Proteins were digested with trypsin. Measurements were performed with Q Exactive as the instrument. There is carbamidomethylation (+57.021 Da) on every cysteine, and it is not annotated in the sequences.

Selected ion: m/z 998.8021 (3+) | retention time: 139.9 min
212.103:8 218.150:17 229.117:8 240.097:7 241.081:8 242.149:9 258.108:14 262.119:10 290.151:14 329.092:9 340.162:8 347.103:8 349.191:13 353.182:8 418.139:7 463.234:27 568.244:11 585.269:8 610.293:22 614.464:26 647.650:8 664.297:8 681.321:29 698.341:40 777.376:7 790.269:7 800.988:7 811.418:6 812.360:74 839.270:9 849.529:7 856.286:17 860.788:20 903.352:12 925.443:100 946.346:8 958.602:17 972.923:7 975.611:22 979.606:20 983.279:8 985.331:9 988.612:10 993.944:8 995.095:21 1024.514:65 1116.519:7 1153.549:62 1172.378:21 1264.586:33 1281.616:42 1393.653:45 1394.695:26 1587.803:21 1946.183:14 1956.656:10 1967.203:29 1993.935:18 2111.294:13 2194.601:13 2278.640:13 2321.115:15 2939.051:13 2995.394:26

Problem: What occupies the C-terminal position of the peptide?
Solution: That is lysine (K).

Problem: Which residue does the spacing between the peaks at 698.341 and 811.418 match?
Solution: The distance between the peaks is 113.077, which fits the residue mass of leucine or isoleucine (L/I), 113.084.

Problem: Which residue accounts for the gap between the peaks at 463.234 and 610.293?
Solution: Observed difference: 147.059. Matching residue: phenylalanine (F). Residue mass: 147.068.

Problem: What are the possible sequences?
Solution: LDLNGNALGEEGCEQLQEVLDSFNMAK
ID confidence: high, 99%

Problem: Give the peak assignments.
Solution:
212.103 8 unknown
218.150 17 y2
229.117 8 b2
240.097 7 internal-EQ-H2O
241.081 8 unknown
242.149 9 internal-QL
258.108 14 internal-EQ
262.119 10 internal-FN
290.151 14 unknown
329.092 9 internal-EGC-H2O
340.162 8 y6-H2O²⁺
347.103 8 internal-EGC
349.191 13 y3
353.182 8 unknown
418.139 7 internal-CEQ
463.234 27 y4
568.244 11 unknown
585.269 8 unknown
610.293 22 y5
614.464 26 unknown
647.650 8 unknown
664.297 8 unknown
681.321 29 b7-NH3
698.341 40 b7
777.376 7 unknown
790.269 7 unknown
800.988 7 unknown
811.418 6 b8
812.360 74 y7
839.270 9 unknown
849.529 7 unknown
856.286 17 unknown
860.788 20 unknown
903.352 12 unknown
925.443 100 y8
946.346 8 unknown
958.602 17 unknown
972.923 7 unknown
975.611 22 unknown
979.606 20 unknown
983.279 8 unknown
985.331 9 unknown
988.612 10 unknown
993.944 8 unknown
995.095 21 unknown
1024.514 65 y9
1116.519 7 unknown
1153.549 62 y10
1172.378 21 unknown
1264.586 33 y11-NH3
1281.616 42 y11
1393.653 45 unknown
1394.695 26 y12
1587.803 21 unknown
1946.183 14 unknown
1956.656 10 unknown
1967.203 29 unknown
1993.935 18 unknown
2111.294 13 unknown
2194.601 13 unknown
2278.640 13 unknown
2321.115 15 unknown
2939.051 13 unknown
2995.394 26 unknown

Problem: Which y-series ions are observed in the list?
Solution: y2, y3, y4, y5, y7, y8, y9, y10, y11 and y12.